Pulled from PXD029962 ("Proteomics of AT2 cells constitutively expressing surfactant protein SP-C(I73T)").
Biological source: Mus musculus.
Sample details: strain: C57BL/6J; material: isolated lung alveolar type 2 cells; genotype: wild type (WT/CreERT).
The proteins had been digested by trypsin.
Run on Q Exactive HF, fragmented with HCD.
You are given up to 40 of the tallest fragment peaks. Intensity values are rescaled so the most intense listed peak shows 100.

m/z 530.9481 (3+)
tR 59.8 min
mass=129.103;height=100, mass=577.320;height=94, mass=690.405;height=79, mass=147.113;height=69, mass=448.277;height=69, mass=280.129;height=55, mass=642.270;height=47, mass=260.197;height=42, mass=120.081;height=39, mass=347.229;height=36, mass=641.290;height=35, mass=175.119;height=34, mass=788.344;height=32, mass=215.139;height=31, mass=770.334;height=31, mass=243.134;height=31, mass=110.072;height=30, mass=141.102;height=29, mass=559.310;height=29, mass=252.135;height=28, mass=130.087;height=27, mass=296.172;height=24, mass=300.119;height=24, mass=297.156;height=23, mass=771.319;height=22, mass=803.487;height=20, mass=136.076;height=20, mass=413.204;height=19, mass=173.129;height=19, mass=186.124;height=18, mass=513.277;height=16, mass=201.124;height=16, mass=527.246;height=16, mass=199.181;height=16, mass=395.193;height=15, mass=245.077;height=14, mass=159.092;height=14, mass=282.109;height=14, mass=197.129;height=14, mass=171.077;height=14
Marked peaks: 147.113 -> y(1), 260.197 -> y(2), 347.229 -> y(3), 448.277 -> y(4), 577.320 -> y(5), 690.405 -> y(6), 803.487 -> y(7), 788.344 -> b(6), 129.103 -> y(1)-H2O, 130.087 -> y(1)-NH3, 559.310 -> y(5)-H2O, 296.172 -> b(2)-H2O, 297.156 -> b(2)-NH3, 527.246 -> b(4)-NH3, 641.290 -> b(5)-H2O, 642.270 -> b(5)-NH3, 770.334 -> b(6)-H2O, 771.319 -> b(6)-NH3, 173.129 -> SL-CO internal, 201.124 -> SL internal, 215.139 -> EL-CO internal, 243.134 -> EL internal, 245.077 -> ED internal
Hits:
  QK[Carbamidomethyl]TEDELLETSLK [0.65]
  [Carbamidomethyl]-QKTEDELLETSLK [0.10]
  anything else [0.25]
These differ only in where the modification sits.
Precursor neutral mass: 1589.822 Da